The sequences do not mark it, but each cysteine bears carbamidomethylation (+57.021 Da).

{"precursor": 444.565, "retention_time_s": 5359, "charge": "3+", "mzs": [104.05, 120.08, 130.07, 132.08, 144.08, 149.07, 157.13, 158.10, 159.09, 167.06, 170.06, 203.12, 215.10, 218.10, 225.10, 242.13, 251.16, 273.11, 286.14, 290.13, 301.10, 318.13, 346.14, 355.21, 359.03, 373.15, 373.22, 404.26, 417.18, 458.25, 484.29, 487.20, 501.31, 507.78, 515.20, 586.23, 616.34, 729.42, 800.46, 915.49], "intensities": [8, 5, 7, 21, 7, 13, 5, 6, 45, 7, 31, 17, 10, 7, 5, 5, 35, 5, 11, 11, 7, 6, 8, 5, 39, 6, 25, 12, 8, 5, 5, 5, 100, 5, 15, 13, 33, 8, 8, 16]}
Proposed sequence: WMVDAIDPTRK
Conf.: 99%
Source protein: Outer mitochondrial transmembrane helix translocase (ATAD1, Q8NBU5); Organism: Homo sapiens; Precursor neutral mass: 1330.673 Da; Residues whose order the peaks leave open: W1-M2, T9-K11
Peak identities:
404.26,y3
501.31,y4
251.16,y4 2+
616.34,y5
729.42,y6
800.46,y7
915.49,y8
458.25,y8 2+
507.78,y9 2+
318.13,b2
484.29,y4-NH3
290.13,a2
215.10,int VD
286.14,int VDA
346.14,int MVD
355.21,int PTR
104.05,M immonium
159.09,W immonium

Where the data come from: Taxonomy: Homo sapiens. Proteins were proteolysed with trypsin. Peptide fragmentation: HCD.